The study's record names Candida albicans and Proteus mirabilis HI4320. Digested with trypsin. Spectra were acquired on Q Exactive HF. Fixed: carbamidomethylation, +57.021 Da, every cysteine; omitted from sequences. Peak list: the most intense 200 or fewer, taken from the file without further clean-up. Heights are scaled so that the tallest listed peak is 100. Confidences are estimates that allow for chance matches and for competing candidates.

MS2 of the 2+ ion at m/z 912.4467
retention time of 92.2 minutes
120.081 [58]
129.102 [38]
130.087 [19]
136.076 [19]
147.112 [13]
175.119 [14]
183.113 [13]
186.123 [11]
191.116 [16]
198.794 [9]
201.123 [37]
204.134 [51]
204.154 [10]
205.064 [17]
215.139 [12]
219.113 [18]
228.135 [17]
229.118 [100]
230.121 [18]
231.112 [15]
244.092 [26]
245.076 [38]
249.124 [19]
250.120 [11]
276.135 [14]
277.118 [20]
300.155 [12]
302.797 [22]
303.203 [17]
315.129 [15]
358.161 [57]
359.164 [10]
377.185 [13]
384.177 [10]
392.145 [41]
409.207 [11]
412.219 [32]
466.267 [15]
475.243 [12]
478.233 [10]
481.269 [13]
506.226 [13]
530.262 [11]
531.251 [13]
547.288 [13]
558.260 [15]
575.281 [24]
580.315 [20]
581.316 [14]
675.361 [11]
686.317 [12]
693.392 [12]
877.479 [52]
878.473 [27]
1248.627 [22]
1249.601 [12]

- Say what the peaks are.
  - y1 +K, 147.112
- y2 +G, 204.134
- y3 +V, 303.203
- y4 +Y, 466.267
- y5 +N, 580.315
- y6 +L, 693.392
- y8 +PS, 877.479
- y12, 1248.627
- b2 +LD, 229.118
- b3 +E, 358.161
- y1-H2O, 129.102
- y1-NH3, 130.087
- y2-H2O, 186.123
- b5-H2O, 558.260
- b7-H2O, 686.317
- a2, 201.123
- internal FA-CO, 191.116
- internal FA, 219.113
- internal LN, 228.135
- internal DQ, 244.092
- internal DE, 245.076
- internal EF-CO, 249.124
- internal FAG, 276.135
- internal EF, 277.118
- internal ADQ, 315.129
- internal NYV, 377.185
- internal DEF, 392.145
- internal PSLN, 412.219
- internal SLNY, 478.233
- internal PSLNY, 575.281
- F immonium, 120.081
- Y immonium, 136.076
- b2 iso1, 230.121
- b3 iso1, 359.164
- y5 iso1, 581.316

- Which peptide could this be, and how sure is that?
  1. LDEFAGADQPSLNYVGK: 99%